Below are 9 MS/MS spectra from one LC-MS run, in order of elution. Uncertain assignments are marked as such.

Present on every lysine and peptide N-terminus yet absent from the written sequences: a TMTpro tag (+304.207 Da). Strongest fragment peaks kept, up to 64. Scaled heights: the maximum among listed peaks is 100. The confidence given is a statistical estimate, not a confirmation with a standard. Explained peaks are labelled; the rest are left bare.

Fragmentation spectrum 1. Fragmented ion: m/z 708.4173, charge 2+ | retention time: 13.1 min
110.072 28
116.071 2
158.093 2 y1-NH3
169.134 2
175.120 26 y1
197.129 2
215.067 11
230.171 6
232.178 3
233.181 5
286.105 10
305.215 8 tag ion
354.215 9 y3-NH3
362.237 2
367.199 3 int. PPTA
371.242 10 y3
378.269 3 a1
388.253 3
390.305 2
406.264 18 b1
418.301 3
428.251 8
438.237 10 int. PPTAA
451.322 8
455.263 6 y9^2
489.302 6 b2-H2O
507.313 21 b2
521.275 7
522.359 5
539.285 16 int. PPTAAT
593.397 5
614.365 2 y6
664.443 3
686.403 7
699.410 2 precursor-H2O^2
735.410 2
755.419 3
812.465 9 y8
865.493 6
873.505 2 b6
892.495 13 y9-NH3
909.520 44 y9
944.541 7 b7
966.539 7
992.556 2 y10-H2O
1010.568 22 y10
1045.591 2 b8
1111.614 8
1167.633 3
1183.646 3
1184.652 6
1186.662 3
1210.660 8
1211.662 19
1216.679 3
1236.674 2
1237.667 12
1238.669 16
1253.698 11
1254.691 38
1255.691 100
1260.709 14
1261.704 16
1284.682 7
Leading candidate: TTPPTAATPVR (prob. 99%)
Order not fixed by the main ion series: P4-T5, P9-V10

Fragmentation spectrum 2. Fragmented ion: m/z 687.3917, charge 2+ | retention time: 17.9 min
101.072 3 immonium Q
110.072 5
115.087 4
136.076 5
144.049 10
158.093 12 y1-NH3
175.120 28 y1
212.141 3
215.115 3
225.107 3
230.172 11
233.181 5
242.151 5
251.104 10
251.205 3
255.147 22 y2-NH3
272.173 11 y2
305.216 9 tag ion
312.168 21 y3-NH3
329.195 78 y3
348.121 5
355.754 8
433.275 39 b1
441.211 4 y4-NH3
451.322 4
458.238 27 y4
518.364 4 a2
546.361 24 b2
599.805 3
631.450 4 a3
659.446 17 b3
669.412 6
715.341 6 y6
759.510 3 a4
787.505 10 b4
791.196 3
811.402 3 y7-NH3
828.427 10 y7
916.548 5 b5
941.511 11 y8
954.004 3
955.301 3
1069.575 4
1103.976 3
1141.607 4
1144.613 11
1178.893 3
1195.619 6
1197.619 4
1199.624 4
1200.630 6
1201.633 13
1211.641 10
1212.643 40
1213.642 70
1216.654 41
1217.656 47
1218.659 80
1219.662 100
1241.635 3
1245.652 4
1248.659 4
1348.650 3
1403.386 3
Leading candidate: QILQEEGPR (prob. 99%)
Order not fixed by the main ion series: none

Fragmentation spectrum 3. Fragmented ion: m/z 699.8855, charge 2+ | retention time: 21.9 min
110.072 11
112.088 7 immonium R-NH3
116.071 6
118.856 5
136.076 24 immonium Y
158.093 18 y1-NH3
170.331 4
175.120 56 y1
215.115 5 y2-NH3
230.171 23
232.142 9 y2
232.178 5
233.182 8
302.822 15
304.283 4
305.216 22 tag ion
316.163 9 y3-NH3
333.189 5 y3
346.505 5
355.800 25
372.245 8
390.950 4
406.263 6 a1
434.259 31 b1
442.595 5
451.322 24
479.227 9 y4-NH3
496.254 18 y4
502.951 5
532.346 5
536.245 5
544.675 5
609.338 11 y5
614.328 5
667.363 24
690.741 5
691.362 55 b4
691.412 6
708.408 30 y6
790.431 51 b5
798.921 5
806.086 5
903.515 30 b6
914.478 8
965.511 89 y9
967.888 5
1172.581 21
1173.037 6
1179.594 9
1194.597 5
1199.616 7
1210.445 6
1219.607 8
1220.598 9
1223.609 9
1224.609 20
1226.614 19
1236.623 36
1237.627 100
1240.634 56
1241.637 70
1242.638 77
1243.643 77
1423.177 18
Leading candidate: EGAEVLYTGR (prob. 99%)
Order not fixed by the main ion series: G2-E4

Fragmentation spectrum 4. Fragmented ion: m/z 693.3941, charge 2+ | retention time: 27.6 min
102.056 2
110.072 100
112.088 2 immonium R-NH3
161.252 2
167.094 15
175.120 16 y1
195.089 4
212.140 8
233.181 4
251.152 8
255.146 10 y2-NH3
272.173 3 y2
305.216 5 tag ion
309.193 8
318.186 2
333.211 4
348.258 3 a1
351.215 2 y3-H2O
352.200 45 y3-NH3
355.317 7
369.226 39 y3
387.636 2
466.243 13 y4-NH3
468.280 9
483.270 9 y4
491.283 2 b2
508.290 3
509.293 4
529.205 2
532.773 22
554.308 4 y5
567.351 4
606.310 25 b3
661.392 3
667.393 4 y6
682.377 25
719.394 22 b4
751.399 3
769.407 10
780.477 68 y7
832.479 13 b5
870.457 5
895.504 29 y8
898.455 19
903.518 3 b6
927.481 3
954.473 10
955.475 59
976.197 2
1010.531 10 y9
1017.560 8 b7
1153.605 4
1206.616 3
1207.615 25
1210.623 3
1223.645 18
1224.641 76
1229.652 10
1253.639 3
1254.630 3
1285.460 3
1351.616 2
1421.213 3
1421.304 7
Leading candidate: ADDILANPPR (prob. 99%)
Order not fixed by the main ion series: none

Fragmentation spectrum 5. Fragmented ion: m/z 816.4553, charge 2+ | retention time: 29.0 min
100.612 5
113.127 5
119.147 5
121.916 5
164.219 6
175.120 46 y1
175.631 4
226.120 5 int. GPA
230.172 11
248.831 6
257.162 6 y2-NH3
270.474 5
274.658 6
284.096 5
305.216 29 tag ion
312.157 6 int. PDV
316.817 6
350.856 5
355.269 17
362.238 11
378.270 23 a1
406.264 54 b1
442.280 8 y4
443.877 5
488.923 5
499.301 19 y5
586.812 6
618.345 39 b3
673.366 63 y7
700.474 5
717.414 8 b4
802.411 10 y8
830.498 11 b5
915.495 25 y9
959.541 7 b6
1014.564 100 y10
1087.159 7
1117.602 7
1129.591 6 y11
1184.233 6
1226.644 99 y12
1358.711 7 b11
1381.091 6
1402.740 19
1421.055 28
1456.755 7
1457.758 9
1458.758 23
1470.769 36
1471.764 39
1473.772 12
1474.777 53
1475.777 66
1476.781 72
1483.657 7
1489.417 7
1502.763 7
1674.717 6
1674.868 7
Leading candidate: TPDVLESSGPAVR (prob. 99%)
Order not fixed by the main ion series: P10-A11

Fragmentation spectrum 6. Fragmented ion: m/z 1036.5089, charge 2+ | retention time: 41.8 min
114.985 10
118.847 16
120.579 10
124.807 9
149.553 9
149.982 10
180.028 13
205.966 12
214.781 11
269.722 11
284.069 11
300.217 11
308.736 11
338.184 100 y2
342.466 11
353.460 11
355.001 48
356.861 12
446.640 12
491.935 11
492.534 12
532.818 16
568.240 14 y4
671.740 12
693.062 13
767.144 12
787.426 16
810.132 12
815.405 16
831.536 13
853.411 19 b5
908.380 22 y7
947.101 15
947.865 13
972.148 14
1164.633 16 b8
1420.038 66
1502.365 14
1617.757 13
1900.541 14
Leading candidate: SSEMNVLVPQDDDYR (prob. 90%)
Order not fixed by the main ion series: S1-N5, V6-V8, P9-D11, Y14-R15

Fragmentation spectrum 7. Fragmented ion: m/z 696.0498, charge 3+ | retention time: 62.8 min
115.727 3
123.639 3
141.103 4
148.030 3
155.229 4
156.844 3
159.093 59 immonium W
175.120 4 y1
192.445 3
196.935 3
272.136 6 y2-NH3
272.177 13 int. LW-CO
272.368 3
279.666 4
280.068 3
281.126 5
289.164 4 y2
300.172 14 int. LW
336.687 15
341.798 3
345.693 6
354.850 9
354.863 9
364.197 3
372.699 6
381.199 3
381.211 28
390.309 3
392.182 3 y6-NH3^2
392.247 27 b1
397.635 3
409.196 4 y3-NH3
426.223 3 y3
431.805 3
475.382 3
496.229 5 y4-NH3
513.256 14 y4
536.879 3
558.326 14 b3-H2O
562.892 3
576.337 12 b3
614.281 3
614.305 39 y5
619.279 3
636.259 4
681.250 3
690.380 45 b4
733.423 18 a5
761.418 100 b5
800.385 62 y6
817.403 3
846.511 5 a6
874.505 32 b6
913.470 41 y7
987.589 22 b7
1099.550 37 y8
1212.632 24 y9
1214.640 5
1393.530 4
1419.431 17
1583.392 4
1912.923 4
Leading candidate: SPSNAILWLWTSHNR (prob. 99%)
Order not fixed by the main ion series: P2-S3

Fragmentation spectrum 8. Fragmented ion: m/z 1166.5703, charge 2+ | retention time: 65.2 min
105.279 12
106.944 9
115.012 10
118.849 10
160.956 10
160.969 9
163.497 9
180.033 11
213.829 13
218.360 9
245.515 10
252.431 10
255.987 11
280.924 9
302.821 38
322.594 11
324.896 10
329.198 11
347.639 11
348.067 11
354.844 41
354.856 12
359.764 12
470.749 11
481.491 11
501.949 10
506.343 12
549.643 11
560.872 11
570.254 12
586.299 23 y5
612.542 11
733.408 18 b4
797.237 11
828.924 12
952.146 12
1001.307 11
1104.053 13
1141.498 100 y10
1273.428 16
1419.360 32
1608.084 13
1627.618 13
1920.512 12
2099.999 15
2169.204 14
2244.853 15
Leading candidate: ELADVLMDPPMDDQPGER (prob. 60%); else something else (prob. 40%)

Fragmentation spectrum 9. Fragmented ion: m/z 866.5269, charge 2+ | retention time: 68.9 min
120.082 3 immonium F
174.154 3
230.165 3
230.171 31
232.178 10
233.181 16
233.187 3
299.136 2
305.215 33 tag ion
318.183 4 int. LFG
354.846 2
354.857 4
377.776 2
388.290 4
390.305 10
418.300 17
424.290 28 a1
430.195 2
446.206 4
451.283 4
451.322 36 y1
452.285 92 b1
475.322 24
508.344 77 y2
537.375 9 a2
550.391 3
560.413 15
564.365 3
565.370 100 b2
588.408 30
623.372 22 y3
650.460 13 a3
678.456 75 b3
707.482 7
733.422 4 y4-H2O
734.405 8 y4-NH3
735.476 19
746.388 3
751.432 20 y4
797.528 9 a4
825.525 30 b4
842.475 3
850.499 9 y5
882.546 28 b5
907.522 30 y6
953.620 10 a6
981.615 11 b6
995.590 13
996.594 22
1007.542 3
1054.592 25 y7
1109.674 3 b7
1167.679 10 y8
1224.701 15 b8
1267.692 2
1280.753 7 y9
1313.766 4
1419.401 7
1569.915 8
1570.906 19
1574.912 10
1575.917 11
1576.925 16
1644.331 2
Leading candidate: FLLFGVQDGK (prob. 99%)
Order not fixed by the main ion series: none

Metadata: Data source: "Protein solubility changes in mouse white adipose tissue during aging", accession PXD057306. Species of origin: Mus musculus. The study examines how protein solubility (the insoluble proteome) changes in mouse white adipose tissue with aging. Soluble and insoluble tissue fractions were labeled with 18-plex TMT, pooled into one mix, and analyzed as a series of basic pH reverse phase fractions. Conditions of this sample: run type: fraction series; material: white adipose tissue; fraction: basic pH reverse phase fraction 19. The protease used was trypsin. The mass spectrometer used was Q Exactive HF, with HCD as the fragmentation method.